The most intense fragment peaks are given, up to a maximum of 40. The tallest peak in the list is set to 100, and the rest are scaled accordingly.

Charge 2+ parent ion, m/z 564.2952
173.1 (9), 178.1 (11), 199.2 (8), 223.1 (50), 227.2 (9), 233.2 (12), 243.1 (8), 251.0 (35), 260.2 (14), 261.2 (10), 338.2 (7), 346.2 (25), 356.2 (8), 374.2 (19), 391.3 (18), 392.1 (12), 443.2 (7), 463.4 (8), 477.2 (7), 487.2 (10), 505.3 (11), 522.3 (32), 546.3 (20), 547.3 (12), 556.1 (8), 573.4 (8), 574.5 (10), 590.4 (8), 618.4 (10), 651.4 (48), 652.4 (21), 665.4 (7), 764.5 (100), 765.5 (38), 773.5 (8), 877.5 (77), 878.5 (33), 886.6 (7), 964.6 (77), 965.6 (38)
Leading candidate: YSILEMMLK
Assignment confidence: 99%
Monoisotopic mass: 1126.5766 Da | Precursor mass error: -0.7 ppm | Matched intensity: 75% | Bonds covered: 7 of 8 | Neutral mass: 1126.576 Da | Order not fixed by the main ion series: L8-K9
Peak identities: 223.1 a2; 233.2 b2-H2O; 243.1 y2-NH3; 251.0 b2; 260.2 y2; 346.2 b3-H2O; 391.3 y3; 477.2 b4; 505.3 y4-NH3; 522.3 y4; 651.4 y5; 652.4 y5+i; 764.5 y6; 765.5 y6+i; 877.5 y7; 878.5 y7+i; 964.6 y8; 965.6 y8+i

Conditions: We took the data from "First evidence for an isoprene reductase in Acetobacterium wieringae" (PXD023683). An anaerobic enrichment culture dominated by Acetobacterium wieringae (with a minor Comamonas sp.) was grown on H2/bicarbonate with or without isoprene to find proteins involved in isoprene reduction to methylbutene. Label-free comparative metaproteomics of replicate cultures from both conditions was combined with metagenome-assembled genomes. The sample: organism: enrichment culture (Acetobacterium wieringae and Comamonas sp.); material: cells; medium: H2/bicarbonate minimal medium; treatment: no isoprene; time: 10 days. The proteins underwent trypsin digestion. Mass spectrometer: Orbitrap Fusion Lumos. Fragmentation method: HCD. Expect fragment mass errors of up to 0.5 m/z.